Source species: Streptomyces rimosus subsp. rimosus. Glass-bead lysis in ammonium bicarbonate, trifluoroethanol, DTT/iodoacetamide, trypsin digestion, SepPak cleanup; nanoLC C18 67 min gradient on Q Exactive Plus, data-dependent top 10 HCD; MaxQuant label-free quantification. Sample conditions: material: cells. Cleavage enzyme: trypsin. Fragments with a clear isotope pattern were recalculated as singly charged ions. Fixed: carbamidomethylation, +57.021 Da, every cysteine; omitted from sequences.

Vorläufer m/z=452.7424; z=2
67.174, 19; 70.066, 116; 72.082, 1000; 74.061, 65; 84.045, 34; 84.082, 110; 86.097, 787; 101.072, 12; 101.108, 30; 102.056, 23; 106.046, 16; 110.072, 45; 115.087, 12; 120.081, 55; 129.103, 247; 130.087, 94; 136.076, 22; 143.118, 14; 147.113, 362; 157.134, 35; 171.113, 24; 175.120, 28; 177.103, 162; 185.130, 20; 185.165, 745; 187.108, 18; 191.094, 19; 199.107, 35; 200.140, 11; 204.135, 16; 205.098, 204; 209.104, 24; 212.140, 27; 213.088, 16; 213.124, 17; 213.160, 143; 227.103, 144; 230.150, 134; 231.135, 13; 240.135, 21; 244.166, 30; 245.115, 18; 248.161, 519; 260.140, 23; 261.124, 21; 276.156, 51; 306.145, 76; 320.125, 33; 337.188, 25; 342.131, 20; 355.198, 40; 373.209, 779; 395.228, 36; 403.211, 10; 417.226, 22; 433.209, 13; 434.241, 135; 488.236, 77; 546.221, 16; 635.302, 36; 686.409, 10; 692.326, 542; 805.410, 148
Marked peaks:
147.113  y1
276.156  y2
373.209  y3
488.236  y4
635.302  y5
692.326  y6
805.410  y7
403.211  y7++
213.160  b2
129.103  y1-H2O
130.087  y1-NH3
355.198  y3-H2O
185.165  a2
143.118  LG-CO internal
171.113  LG internal
177.103  GF-CO internal
199.107  PE-CO internal
205.098  GF internal
213.088  DP internal
227.103  PE internal
320.125  GFD internal
342.131  DPE internal
433.209  LGFD internal
70.066  immonium P
72.082  immonium V
84.045  immonium E-H2O
84.082  immonium K-NH3
86.097  immonium L/I
101.108  immonium K
102.056  immonium E
120.081  immonium F
Interpretation: VLGFDPEK, probability 99%
Chemical formula: C42H65N9O13
Calculated monoisotopic mass: 903.4702 Da
Mass error: +0.1 ppm
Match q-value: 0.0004
Protein: Transketolase (tkt, A0ABY3Z9W4)
Position in protein: 295-302
Residues the ladder does not order: none